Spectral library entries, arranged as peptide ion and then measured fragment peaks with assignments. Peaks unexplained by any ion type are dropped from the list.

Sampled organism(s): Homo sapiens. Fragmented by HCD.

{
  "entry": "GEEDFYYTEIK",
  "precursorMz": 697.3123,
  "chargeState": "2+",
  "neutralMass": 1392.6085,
  "mz_array": [120.081,129.102,136.076,147.112,159.076,187.071,243.131,245.076,260.195,490.285,653.349,816.414,963.481,1078.504,1207.548],
  "intensity_array": [0.28,0.21,0.20,0.17,1.00,0.91,0.14,0.20,0.30,0.70,0.86,0.90,0.40,0.71,0.65],
  "assignment": ["immonium F","y1-H2O+","immonium Y","y1+","a2+","b2+","internal EI","internal ED","y2+","y4+","y5+","y6+","y7+","y8+","y9+"]
}
Match probability: 0.99

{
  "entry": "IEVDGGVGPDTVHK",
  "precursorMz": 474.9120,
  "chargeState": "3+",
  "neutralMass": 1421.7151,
  "mz_array": [110.071,127.087,129.102,130.087,147.113,155.081,173.056,183.113,201.123,213.087,214.118,215.139,230.077,237.134,243.134,266.161,270.108,272.123,284.171,314.135,329.145,338.182,339.682,348.687,368.196,377.197,383.240,426.733,453.205,466.281,483.755,541.268,543.274,550.261,571.269,581.308,590.805,599.315,678.356,696.365,735.377,753.388,852.456,909.471,966.499,1081.528],
  "intensity_array": [0.13,0.12,0.15,0.11,0.19,0.03,0.06,0.14,0.14,0.03,0.07,0.97,0.37,0.04,0.60,0.36,0.08,0.02,0.36,0.02,0.39,0.04,0.12,0.21,0.02,0.32,0.03,0.06,0.06,0.02,0.10,0.10,0.03,0.09,0.16,0.07,0.07,0.17,0.09,0.45,0.14,1.00,0.07,0.02,0.13,0.09],
  "assignment": ["immonium H","internal GP-CO","y1-H2O+","y1-NH3+","y1+","internal GP","internal DG","internal TV-H2O","internal TV","internal PD","internal GGV","a2+","internal DGG","internal VH","b2+","y2-H2O+","internal GPD","internal VDG","y2+","internal PDT","internal VDGG","internal TVH","y6-H2O++","y6++","y7-H2O++","y7++","y3+","y8++","internal DTVH","y4-H2O+","y10++","y11++","a6+","internal PDTVH","b6+","y5-H2O+","y12++","y5+","y6-H2O+","y6+","y7-H2O+","y7+","y8+","y9+","y10+","y11+"]
}
Match probability: 0.99

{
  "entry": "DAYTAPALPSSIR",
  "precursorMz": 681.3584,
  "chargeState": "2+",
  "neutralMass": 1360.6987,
  "mz_array": [136.076,141.103,159.077,169.098,175.120,187.072,207.113,235.108,237.124,247.108,265.119,282.181,318.146,336.156,350.135,420.751,433.173,451.184,456.270,494.227,504.211,522.218,542.299,559.322,672.408,743.442,822.484,823.473,840.496,911.533,1012.581],
  "intensity_array": [0.23,0.01,0.03,0.03,0.03,0.04,0.01,0.01,0.01,0.09,0.03,0.02,0.05,0.01,0.06,0.06,0.15,0.05,0.01,0.02,0.08,0.02,0.03,0.18,0.04,0.04,0.01,0.02,1.00,0.16,0.15],
  "assignment": ["immonium Y","internal AP-CO","a2+","internal AP","y1+","b2+","internal AY-CO","internal AY","internal YT-CO","internal YT-H2O","internal YT","internal PAL","internal AYT-H2O","internal AYT","b3+","y8++","b4-H2O+","b4+","y9++","a5+","b5-H2O+","b5+","y5-NH3+","y5+","y6+","y7+","y8-H2O+","y8-NH3+","y8+","y9+","y10+"]
}
Match probability: 0.99

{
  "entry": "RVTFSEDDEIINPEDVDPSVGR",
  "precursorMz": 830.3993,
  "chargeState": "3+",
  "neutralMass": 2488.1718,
  "mz_array": [175.119,201.123,227.103,342.127,515.294,535.760,592.779,630.321,729.385,835.398,844.418,950.416,1070.509,1079.469,1164.547,1165.546,1184.552,1185.562,1192.536,1193.544,1305.630,1419.667,1420.669],
  "intensity_array": [0.05,0.04,0.06,0.09,1.00,0.45,0.07,0.08,0.09,0.07,0.24,0.11,0.67,0.70,0.06,0.07,0.19,0.19,0.49,0.50,0.24,0.08,0.09],
  "assignment": ["y1+","internal VT","internal PE","internal PED","y5+","y10++","y11++","y6+","y7+","b7+","y8+","b8+","y10+","b9+","a10+","a10+ isotope","y11+","y11+ isotope","b10+","b10+ isotope","b11+","b12+","b12+ isotope"]
}
Match probability: 0.99

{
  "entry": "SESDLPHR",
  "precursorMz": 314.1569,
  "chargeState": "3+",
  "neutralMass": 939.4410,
  "mz_array": [110.073,175.073,175.121,189.089,199.073,203.068,205.121,207.125,217.084,235.121,261.664,295.155,312.181,316.153,319.176,332.113,353.688,362.694,391.223,392.206,401.136,409.235,418.211,522.321,637.349],
  "intensity_array": [0.02,0.06,0.23,0.34,0.03,0.12,0.19,0.04,0.10,0.06,0.07,0.02,0.15,0.02,0.02,0.02,0.02,0.06,0.03,0.05,0.03,1.00,0.02,0.16,0.07],
  "assignment": ["immonium H","internal SD-CO","y1+","a2+","b2-H2O+","internal SD","y3++","internal PH-CO","b2+","internal PH","y4++","y2-NH3+","y2+","internal SDL","y5++","internal ESD","y6-H2O++","y6++","y3-H2O+","y3-NH3+","b4-H2O+","y3+","y7-H2O++","y4+","y5+"]
}
Match probability: 0.99